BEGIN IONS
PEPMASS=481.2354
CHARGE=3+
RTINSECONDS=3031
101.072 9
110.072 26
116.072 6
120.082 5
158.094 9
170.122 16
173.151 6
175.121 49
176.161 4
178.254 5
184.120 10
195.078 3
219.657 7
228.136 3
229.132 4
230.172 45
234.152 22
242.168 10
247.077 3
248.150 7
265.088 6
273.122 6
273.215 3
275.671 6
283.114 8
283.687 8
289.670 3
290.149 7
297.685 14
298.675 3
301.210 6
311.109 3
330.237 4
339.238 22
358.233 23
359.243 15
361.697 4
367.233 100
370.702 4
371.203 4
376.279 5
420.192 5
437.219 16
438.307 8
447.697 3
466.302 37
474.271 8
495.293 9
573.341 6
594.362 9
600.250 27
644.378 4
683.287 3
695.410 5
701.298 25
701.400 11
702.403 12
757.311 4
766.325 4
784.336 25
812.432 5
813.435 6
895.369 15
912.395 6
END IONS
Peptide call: [+229.1629]-HVQM[+15.9949]TM[+31.9898]FDR
Confidence in the match: high
Cleavages seen: 8 of 8
Source protein: GTPase Obg (obg, B8FUR9)
Protein positions: 374-382
Observed mass: 1440.684 Da
Residues whose order the peaks leave open: none
Marked peaks: 101.072 -> Q immonium, 110.072 -> H immonium, 120.082 -> F immonium, 158.094 -> y1-NH3, 175.121 -> y1, 184.120 -> b1²⁺, 228.136 -> internal VQ, 230.172 -> intact tag, 247.077 -> internal TM[+31.9898]-H2O, 265.088 -> internal TM[+31.9898], 273.122 -> y2-NH3, 283.114 -> internal M[+31.9898]F-CO, 290.149 -> y2, 297.685 -> b3²⁺, 311.109 -> internal M[+31.9898]F, 339.238 -> a1, 367.233 -> b1, 371.203 -> b4²⁺, 420.192 -> y3-NH3, 437.219 -> y3, 438.307 -> a2, 466.302 -> b2, 594.362 -> b3, 600.250 -> y4, 683.287 -> y5-H2O, 701.298 -> y5, 784.336 -> y6-CH4SO, 912.395 -> y7-CH4SO

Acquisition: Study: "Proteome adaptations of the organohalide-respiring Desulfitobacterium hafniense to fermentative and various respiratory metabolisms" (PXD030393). organism=Desulfitobacterium hafniense DCB-2. Sample conditions: strain: DCB-2; material: cells; extract: OFF-Gel peptide fraction; fraction: 09. The digesting enzyme was trypsin. Fragment spectra were generated by HCD and measured on Orbitrap Fusion Lumos.